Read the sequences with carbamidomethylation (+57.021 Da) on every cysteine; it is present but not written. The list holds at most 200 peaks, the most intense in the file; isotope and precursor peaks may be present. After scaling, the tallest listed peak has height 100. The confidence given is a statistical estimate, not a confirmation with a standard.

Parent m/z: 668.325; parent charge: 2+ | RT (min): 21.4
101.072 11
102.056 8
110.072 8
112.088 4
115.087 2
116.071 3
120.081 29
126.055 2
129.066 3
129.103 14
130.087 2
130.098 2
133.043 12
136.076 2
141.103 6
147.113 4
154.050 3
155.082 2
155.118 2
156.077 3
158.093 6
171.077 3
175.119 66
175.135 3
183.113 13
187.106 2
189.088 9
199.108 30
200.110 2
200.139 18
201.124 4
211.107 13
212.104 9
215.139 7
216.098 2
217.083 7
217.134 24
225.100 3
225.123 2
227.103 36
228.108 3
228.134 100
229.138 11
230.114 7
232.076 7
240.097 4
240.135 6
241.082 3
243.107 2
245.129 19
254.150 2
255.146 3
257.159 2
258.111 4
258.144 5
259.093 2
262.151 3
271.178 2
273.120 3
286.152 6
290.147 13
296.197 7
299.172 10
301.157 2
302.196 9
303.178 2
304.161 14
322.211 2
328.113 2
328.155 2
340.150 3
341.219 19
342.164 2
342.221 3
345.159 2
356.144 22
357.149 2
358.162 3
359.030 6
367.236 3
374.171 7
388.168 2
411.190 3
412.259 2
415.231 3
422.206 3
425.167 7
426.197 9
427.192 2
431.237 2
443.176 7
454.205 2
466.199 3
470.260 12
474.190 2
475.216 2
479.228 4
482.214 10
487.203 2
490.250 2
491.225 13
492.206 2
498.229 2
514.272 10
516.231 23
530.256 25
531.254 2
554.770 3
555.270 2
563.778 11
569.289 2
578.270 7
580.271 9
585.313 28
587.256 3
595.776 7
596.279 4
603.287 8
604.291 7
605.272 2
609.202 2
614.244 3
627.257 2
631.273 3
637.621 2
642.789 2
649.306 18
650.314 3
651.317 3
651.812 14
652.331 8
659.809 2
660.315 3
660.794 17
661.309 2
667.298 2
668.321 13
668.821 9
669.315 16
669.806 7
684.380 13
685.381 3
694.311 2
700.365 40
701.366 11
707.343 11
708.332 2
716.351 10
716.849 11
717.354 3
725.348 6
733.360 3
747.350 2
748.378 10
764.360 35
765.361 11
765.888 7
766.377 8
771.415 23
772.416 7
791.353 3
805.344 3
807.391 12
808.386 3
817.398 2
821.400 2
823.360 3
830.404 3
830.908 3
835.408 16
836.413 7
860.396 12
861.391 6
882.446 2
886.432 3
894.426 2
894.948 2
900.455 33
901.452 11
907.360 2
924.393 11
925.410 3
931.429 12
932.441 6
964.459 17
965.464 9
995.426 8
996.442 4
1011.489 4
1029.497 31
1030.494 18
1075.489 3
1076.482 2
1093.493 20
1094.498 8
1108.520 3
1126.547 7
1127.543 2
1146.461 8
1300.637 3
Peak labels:
m/z 101.072: immonium Q
m/z 129.103: y1-18
m/z 130.087: y1-17
m/z 133.043: immonium C(cam)
m/z 147.113: y1
m/z 200.139: a2
m/z 211.107: b2-17
m/z 228.134: b2
m/z 229.138: b2 13C
m/z 257.159: y2-18
m/z 258.144: y2-17
m/z 299.172: internal-NIA
m/z 341.219: b3
m/z 342.221: b3 13C
m/z 345.159: internal-IAC
m/z 374.171: y7-17(2+)
m/z 412.259: b4
m/z 415.231: y4-64
m/z 422.206: y3
m/z 479.228: y4
m/z 580.271: y5
m/z 659.809: precursor-17(2+)
m/z 660.315: precursor-17(2+) 13C
m/z 668.321: precursor(2+)
m/z 668.821: precursor(2+) 13C
m/z 700.365: y7-64
m/z 701.366: y7-64 13C
m/z 764.360: y7
m/z 765.361: y7 13C
m/z 860.396: y8-64
m/z 907.360: y8-17
m/z 924.393: y8
m/z 931.429: y9-64
m/z 995.426: y9
m/z 1108.520: y10
Interpretation: INIACPSTGM(+15.99)QK (99%)
Molecular formula: C54H94N16O19S2
Theoretical neutral mass: 1334.6323 Da
Explained intensity: 26%
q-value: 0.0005
Measured neutral mass: 1334.635 Da
Order not shown by the fragments: I1-N2, P6-S7, M10-Q11

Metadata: Organism(s): Phaeodactylum tricornutum. Recorded for this sample: strain: Pt1 CCMP2561; material: cells; time: 7 days. Digestion: trypsin. Fragmentation was carried out by HCD, with Q Exactive HF as the instrument.